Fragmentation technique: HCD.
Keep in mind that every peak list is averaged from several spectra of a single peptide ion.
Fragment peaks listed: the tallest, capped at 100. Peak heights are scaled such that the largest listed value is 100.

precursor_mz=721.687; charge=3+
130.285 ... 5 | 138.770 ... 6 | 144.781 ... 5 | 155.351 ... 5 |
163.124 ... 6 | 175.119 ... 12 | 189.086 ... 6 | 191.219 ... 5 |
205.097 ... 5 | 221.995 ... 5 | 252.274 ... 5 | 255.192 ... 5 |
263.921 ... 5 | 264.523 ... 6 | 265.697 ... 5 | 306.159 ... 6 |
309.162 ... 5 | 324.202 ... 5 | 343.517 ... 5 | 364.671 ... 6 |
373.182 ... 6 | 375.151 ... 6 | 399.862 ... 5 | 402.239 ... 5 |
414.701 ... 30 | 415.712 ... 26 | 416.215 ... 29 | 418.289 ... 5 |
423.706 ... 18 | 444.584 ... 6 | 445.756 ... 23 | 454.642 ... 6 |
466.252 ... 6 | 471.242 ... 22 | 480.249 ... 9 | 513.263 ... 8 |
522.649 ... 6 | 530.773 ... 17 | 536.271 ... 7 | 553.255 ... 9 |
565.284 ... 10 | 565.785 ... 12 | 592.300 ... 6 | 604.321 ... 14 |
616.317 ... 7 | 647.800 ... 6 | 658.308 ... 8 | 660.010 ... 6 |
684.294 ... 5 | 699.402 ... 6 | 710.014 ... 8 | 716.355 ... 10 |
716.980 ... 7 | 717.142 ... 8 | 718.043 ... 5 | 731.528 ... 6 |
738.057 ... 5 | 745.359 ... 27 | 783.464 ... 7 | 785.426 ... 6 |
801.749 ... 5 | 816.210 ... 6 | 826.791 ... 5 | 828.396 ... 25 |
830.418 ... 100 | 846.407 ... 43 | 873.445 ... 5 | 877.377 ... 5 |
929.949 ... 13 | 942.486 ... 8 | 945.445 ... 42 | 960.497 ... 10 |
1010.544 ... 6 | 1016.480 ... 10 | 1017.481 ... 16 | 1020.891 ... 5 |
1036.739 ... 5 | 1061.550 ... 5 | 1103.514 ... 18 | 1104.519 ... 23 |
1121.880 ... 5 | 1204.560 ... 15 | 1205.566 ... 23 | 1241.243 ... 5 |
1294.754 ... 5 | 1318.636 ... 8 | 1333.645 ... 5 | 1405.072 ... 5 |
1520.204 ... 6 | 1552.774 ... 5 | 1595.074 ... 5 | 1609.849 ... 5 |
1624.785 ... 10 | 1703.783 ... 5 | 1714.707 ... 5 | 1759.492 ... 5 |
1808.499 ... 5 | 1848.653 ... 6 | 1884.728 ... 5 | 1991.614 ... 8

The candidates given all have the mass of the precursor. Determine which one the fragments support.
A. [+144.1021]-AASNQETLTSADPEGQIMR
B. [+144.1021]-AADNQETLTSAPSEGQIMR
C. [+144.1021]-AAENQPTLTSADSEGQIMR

Option A, [+144.1021]-AASNQETLTSADPEGQIMR. A count of matched b and y ions gives 13 for A, 3 for B and 5 for C.

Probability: 0.99
Fragment annotation: y1 (175.119), y2 (306.159), internal-TSAD (375.151), y7^2 (415.712), y5 (604.321), b5 (616.317), b6 (745.359), b7-H2O (828.396), y7 (830.418), b7 (846.407), y8 (945.445), y9 (1016.480), y10 (1103.514), y10 iso1 (1104.519), y11 (1204.560), b12 (1333.645)